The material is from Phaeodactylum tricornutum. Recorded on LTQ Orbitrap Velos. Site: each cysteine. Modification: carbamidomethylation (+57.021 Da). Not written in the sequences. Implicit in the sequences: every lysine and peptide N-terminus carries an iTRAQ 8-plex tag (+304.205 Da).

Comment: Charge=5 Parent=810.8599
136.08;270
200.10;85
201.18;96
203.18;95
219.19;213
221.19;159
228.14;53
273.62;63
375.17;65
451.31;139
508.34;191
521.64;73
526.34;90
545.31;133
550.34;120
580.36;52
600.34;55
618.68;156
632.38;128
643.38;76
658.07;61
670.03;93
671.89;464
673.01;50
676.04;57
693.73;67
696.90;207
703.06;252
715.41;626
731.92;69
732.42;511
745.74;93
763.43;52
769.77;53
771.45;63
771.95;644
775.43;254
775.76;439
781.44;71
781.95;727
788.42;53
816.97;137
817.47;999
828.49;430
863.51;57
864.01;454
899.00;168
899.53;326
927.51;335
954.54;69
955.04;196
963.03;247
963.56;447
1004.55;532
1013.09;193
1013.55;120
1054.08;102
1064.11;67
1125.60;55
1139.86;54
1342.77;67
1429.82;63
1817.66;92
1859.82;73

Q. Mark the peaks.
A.
451.31: y1
580.36: y2
550.34: y4^2+
643.38: y6^2+
1342.77: y7
671.89: y7^2+
715.41: y8^2+
771.95: y9^2+
828.49: y10^2+
864.01: y11^2+
899.53: y12^2+
963.56: y13^2+
1013.09: y14^2+
526.34: b4^2+
632.38: b6^2+
696.90: b7^2+
732.42: b8^2+
781.95: b9^2+
817.47: b10^2+
899.00: b11^2+
927.51: b12^2+
963.03: b13^2+
1013.55: b14^2+
763.43: y9-NH3^2+
955.04: y13-NH3^2+
1004.55: b14-H2O^2+
1054.08: b15-H2O^2+
200.10: int QA
228.14: int IN
136.08: imm(Y)

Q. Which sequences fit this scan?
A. KSINPDEAVAYGATVQAAILSGADKSEK 98%

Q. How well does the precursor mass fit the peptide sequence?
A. Compared with the calculated m/z (810.8617), the error amounts to -2.2 ppm.

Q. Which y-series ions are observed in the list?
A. y1, y2, y4, y6, y7, y8, y9, y10, y11, y12, y13 and y14.